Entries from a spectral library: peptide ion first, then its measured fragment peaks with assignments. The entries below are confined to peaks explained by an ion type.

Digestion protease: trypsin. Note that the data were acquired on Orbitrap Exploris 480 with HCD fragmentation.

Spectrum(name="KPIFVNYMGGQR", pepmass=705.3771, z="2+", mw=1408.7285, ions=[(101.108, 897, "a_1"), (120.081, 6597, "imm. F"), (175.120, 2191, "y_1"), (183.150, 3346, "internal PI-CO"), (211.145, 2280, "internal PI"), (226.156, 3090, "b_2"), (321.230, 3220, "b_3-H2O"), (339.241, 2486, "b_3"), (358.215, 2279, "internal PIF"), (417.225, 1532, "y_4"), (486.312, 1669, "b_4"), (548.262, 1693, "y_5"), (585.376, 1323, "b_5"), (641.326, 2397, "y_11^2"), (641.826, 2466, "y_11^2 isotope"), (696.371, 3198, "precursor-H2O^2"), (696.869, 6944, "precursor-NH3^2"), (711.325, 1841, "y_6"), (825.372, 6006, "y_7"), (924.442, 5526, "y_8"), (1071.510, 10000, "y_9"), (1184.598, 4780, "y_10"), (1281.649, 7205, "y_11")])
Confidence: confident